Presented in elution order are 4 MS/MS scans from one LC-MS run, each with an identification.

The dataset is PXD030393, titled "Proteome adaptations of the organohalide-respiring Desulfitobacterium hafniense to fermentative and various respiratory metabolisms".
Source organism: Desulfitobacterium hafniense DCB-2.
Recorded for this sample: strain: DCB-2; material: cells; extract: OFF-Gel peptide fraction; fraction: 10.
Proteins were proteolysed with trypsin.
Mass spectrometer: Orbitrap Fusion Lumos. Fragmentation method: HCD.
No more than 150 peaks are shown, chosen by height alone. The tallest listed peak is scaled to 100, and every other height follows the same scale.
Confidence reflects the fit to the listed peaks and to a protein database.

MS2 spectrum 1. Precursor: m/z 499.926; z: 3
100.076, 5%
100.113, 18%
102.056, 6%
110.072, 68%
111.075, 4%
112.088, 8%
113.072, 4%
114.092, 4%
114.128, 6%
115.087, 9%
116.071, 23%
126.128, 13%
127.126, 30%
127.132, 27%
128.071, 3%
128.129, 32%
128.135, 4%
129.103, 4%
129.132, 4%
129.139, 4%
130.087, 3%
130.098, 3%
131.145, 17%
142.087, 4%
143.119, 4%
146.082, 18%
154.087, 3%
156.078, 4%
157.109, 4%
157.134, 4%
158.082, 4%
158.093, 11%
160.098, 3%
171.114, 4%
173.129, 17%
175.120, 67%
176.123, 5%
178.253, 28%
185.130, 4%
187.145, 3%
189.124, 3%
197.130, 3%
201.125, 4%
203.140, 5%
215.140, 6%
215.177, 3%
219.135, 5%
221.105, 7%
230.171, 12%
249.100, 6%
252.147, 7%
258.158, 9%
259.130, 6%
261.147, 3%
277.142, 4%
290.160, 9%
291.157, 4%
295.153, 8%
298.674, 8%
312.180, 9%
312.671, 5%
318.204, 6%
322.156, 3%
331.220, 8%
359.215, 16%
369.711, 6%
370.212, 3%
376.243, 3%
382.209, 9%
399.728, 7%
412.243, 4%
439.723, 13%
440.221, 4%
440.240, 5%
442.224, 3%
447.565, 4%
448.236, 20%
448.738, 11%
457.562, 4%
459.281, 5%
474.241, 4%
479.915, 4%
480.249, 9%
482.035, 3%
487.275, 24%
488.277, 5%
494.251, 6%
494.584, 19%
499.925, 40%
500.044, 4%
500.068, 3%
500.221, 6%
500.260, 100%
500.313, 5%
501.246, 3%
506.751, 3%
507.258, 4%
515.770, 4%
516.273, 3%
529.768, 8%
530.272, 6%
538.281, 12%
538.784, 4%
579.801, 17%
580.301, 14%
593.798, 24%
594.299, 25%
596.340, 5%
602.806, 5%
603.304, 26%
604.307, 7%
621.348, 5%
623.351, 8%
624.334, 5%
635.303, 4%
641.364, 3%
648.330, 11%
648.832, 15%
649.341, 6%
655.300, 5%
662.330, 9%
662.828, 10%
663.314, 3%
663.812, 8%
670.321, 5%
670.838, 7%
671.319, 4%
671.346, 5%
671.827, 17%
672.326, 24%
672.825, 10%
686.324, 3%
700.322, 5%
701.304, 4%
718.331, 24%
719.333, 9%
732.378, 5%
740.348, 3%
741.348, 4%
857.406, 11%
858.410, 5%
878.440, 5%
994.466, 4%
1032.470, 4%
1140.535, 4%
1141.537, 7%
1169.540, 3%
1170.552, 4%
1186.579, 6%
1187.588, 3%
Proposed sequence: [TMT6plex]-EQHRDYQHR (very high, 99%)
Formula: C60[13C]4H97N22[15N]O19
Protein: CO-methylating acetyl-CoA synthase (Dhaf_2797, B8FXA2)
Annotation:
- 110.072: H immonium
- 175.120: y1
- 499.925: precursor 3+
- 128.129: reporter
- 127.126: reporter
- 127.132: reporter
- 603.304: y4
- 594.299: b7 2+ iso1
- 487.275: b2
- 593.798: b7 2+
- 718.331: y5
- 448.236: b5 2+
- 131.145: reporter
- 359.215: b1
- 126.128: reporter
- 439.723: b5-NH3 2+
- 230.171: whole tag
- 158.093: y1-NH3
- 857.406: y6-NH3
- 448.738: b5 2+ iso1
- 662.828: b8 2+ iso1
- 719.333: y5 iso1
- 662.330: b8 2+
- 382.209: b4-NH3 2+
- 312.180: y2
- 112.088: R-NH3 immonium
- 295.153: y2-NH3
- 331.220: a1
- 529.768: b6 2+
- 604.307: y4 iso1
- 494.251: precursor-NH3 3+
- 1186.579: b7
- 530.272: b6 2+ iso1
- 102.056: E immonium
- 176.123: y1 iso1
- 459.281: a2
- 858.410: y6-NH3 iso1
- 596.340: a3
- 700.322: y5-H2O
- 624.334: b3
- 440.240: y3
- 878.440: b5-NH3
- 312.671: b3 2+
- 488.277: b2 iso1
- 129.132: reporter
- 994.466: y7-NH3
- 111.075: H immonium iso1
- 128.135: reporter
- 157.109: y1-H2O
- 129.139: reporter
- 701.304: y5-NH3
- 440.221: b5-NH3 2+ iso1
- 1187.588: b7 iso1

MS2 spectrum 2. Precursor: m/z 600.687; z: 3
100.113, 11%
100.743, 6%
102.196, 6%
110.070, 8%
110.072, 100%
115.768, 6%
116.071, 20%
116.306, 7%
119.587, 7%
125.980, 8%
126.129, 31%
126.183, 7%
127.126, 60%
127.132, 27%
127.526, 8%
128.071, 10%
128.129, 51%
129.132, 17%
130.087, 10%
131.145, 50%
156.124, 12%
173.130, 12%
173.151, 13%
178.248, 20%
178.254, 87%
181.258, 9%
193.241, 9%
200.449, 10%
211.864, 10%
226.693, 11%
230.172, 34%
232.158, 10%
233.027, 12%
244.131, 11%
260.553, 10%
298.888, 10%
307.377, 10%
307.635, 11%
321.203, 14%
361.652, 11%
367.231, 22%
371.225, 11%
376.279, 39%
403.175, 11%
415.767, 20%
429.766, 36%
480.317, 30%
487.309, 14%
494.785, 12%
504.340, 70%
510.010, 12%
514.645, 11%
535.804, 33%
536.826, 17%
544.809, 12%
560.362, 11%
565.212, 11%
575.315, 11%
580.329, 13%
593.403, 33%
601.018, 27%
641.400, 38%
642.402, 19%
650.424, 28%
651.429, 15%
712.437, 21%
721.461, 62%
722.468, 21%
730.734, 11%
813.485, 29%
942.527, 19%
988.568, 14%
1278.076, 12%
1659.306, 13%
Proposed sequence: [TMT6plex]-HLIGAHETAHQK[TMT6plex] (very high, 99%)
Formula: C74[13C]8H132N22[15N]2O21
Protein: Uncharacterized protein (Dhaf_0015, B8FXX9)
Annotation:
- 110.072: H immonium
- 504.340: y2
- 721.461: b5
- 127.126: reporter
- 128.129: reporter
- 131.145: reporter
- 376.279: y1
- 641.400: y3
- 429.766: b6 2+
- 230.172: whole tag
- 535.804: b8-H2O 2+
- 593.403: b3
- 126.129: reporter
- 480.317: b2
- 813.485: y5
- 650.424: b4
- 127.132: reporter
- 367.231: b1
- 712.437: y4
- 722.468: b5 iso1
- 642.402: y3 iso1
- 942.527: y6
- 129.132: reporter
- 651.429: b4 iso1
- 321.203: y3 2+
- 487.309: y2-NH3
- 580.329: b9 2+
- 544.809: b8 2+

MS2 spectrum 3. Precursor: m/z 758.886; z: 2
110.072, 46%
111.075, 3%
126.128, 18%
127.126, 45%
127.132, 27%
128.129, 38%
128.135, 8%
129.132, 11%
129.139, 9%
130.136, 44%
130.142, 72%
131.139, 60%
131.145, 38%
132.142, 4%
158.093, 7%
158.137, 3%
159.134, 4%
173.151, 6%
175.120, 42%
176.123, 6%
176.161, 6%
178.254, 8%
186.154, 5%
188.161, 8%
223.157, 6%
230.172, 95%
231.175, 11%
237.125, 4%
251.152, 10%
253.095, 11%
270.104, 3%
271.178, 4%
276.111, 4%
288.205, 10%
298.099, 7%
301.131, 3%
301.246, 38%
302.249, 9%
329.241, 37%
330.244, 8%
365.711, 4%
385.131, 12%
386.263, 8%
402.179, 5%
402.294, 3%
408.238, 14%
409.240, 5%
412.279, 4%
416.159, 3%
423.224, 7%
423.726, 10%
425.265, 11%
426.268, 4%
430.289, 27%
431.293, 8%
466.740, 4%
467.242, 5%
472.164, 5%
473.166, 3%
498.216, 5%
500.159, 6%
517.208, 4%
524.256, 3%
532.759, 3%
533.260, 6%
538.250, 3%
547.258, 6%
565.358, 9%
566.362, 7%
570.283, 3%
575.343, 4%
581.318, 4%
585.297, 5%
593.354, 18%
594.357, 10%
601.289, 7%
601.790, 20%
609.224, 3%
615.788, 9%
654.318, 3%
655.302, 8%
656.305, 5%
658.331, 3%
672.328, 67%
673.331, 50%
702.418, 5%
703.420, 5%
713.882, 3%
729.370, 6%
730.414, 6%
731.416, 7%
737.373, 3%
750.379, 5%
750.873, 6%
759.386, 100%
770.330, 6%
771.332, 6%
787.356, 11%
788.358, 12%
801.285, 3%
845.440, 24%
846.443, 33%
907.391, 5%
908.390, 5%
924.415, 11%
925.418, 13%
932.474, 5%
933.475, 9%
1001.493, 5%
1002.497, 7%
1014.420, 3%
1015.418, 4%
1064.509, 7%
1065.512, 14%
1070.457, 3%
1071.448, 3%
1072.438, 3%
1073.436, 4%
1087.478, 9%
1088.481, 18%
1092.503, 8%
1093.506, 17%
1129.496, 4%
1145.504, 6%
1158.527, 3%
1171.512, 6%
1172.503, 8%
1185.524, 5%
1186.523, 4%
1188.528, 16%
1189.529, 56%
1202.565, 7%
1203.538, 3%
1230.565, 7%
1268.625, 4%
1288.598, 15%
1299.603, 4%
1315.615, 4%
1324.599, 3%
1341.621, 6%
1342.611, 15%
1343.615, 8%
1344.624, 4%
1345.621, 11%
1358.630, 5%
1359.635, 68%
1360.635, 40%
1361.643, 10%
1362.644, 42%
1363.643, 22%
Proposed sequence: [TMT6plex]-VTYHDSC[Carbamidomethyl]HLR (very high, 99%)
Formula: C62[13C]4H102N19[15N]O19S
Protein: 4Fe-4S ferredoxin-type domain-containing protein (Dhaf_3083, B8G045)
Annotation:
- 230.172: whole tag
- 130.142: reporter
- 672.328: y5
- 131.139: reporter
- 673.331: y5 iso1
- 110.072: H immonium
- 127.126: reporter
- 130.136: reporter
- 175.120: y1
- 301.246: a1
- 131.145: reporter
- 128.129: reporter
- 329.241: b1
- 127.132: reporter
- 430.289: b2
- 845.440: b5
- 126.128: reporter
- 593.354: b3
- 1188.528: y9
- 408.238: y3-NH3
- 385.131: internal SC[Carbamidomethyl]H
- 425.265: y3
- 231.175: whole tag iso1
- 787.356: y6
- 924.415: y7
- 129.132: reporter
- 594.357: b3 iso1
- 288.205: y2
- 302.249: a1 iso1
- 565.358: a3
- 129.139: reporter
- 1087.478: y8
- 330.244: b1 iso1
- 431.293: b2 iso1
- 1092.503: b7
- 128.135: reporter
- 655.302: y5-NH3
- 423.224: b5 2+
- 158.093: y1-NH3
- 1064.509: a7
- 566.362: a3 iso1
- 1171.512: y9-NH3
- 500.159: internal HDSC[Carbamidomethyl]
- 770.330: y6-NH3
- 730.414: b4
- 176.123: y1 iso1
- 656.305: y5-NH3 iso1
- 402.179: internal TYH
- 908.390: y7-NH3 iso1
- 409.240: y3-NH3 iso1
- 585.297: y4
- 702.418: a4
- 498.216: internal SC[Carbamidomethyl]HL
- 932.474: b6
- 907.391: y7-NH3
- 575.343: b3-H2O
- 517.208: internal TYHD
- 412.279: b2-H2O
- 271.178: y2-NH3
- 426.268: y3 iso1
- 466.740: b6 2+
- 132.142: reporter iso1
- 402.294: a2
- 1070.457: y8-NH3
- 111.075: H immonium iso1
- 416.159: internal YHD
- 654.318: y5-H2O

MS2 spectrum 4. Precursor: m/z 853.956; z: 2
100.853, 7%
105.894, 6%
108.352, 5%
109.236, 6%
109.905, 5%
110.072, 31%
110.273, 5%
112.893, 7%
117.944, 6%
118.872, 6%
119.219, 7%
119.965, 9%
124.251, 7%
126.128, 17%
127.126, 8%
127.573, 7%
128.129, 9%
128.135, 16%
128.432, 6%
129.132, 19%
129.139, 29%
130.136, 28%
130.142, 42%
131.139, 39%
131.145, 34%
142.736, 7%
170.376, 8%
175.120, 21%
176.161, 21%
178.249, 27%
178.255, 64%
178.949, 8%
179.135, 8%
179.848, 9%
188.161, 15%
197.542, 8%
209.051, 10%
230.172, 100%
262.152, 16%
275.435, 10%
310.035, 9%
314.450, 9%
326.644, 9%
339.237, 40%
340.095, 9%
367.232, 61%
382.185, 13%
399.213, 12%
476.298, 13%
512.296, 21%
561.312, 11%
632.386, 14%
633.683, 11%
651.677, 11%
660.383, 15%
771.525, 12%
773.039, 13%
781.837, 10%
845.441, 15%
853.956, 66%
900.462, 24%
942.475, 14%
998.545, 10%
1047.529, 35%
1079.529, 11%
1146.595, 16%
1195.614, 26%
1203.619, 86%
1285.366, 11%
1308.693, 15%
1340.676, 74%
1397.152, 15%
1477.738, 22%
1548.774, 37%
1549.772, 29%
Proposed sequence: [TMT6plex]-HHGVFSATELHSR (very high, 99%)
Formula: C72[13C]4H116N23[15N]O21
Protein: Glutamine synthetase catalytic region (Dhaf_1327, B8G265)
Annotation:
- 230.172: whole tag
- 1203.619: y11
- 1340.676: y12
- 853.956: precursor 2+
- 367.232: b1
- 130.142: reporter
- 339.237: a1
- 131.139: reporter
- 1047.529: y9
- 131.145: reporter
- 110.072: H immonium
- 129.139: reporter
- 130.136: reporter
- 1195.614: b9
- 900.462: y8
- 175.120: y1
- 512.296: y4
- 129.132: reporter
- 126.128: reporter
- 128.135: reporter
- 1146.595: y10
- 262.152: y2
- 845.441: precursor-NH3 2+
- 660.383: b4
- 1308.693: b10
- 632.386: a4
- 476.298: a2
- 382.185: y3-NH3
- 399.213: y3
- 561.312: b3
- 128.129: reporter
- 127.126: reporter